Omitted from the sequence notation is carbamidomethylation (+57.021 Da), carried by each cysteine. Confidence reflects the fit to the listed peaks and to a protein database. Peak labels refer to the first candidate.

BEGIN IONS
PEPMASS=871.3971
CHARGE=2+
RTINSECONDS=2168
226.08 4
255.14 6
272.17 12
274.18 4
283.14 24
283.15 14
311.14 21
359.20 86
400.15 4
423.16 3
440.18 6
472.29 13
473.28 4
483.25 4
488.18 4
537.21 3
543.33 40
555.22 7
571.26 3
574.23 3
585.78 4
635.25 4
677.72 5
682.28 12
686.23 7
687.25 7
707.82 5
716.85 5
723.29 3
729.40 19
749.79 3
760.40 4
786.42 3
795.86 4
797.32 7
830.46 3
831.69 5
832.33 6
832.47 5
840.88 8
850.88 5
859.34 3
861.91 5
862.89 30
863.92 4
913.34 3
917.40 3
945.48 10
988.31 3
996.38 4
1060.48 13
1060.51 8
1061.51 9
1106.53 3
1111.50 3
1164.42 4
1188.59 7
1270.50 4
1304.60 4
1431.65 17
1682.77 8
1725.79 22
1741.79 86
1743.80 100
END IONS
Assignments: 272.17 (y2 +PR); 359.20 (y3 +S); 472.29 (y4 +I); 543.33 (y5 +A); 729.40 (y6 +W); 830.46 (y7 +T); 945.48 (y8 +D); 1060.51 (y9 +D); 1188.59 (y10 +Q); 1431.65 (y12 +EN); 311.14 (b2 +YF); 440.18 (b3 +E); 682.28 (b5 +NQ); 797.32 (b6 +D); 1270.50 (b10); 255.14 (y2-17); 585.78 (y10-18(2+)); 707.82 (y12-17(2+)); 537.21 (b4-17); 996.38 (b8-17); 283.14 (a2); 862.89 (parent-17(2+)); 1741.79 (parent); 1061.51 (y9 isotope)
Match: YFENQDDTWAISPR
Probability correct: 99%
PTMs: none
Formula: C78H108N20O26
Theoretical neutral mass: 1740.7744 Da
Share of listed intensity explained: 59%
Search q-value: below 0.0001
Species: Caulobacter vibrioides
Order not shown by the fragments: Y1-F2, P13-R14

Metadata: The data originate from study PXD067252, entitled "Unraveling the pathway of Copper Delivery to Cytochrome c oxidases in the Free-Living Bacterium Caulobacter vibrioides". Origin (species): Caulobacter vibrioides NA1000. Recorded for this sample: strain: NA1000; material: whole cells. The digest was prepared with trypsin. Instrument = timsTOF Pro.